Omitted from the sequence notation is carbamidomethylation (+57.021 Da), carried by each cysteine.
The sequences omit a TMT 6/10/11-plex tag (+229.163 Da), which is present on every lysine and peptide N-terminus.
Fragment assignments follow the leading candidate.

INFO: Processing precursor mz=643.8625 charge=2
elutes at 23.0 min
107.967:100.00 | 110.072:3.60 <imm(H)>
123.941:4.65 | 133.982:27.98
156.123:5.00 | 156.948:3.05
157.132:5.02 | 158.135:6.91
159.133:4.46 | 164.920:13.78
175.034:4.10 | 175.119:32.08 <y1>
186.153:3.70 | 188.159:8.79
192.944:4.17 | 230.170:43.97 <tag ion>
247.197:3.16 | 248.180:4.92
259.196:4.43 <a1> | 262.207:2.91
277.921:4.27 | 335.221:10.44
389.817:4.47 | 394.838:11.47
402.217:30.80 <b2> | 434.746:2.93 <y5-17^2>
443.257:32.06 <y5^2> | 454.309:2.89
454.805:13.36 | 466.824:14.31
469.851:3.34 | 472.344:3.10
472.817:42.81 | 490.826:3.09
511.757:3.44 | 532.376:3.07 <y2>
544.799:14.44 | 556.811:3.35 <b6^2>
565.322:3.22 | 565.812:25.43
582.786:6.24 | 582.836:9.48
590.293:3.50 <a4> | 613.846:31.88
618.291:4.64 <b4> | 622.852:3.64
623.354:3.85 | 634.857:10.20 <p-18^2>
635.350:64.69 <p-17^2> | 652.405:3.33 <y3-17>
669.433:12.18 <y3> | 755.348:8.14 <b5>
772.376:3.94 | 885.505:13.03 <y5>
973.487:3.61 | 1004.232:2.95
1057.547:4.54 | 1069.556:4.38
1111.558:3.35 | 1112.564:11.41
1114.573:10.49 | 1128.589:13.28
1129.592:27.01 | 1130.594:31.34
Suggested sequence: GDSEHKR
Conf.: favoured, 80%
Measured neutral mass: 1285.710 Da

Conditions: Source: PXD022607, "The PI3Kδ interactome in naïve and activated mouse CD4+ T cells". The specimen is from Mus musculus. Recorded for this sample: material: CD4+ T cell blasts; extract: streptavidin affinity purification; mixed: p110δ-AviTag vs control pull-down, unstimulated vs TCR-stimulated. Peptides were generated by digestion with trypsin. Instrument used: Q Exactive Plus. Fragmentation used: HCD.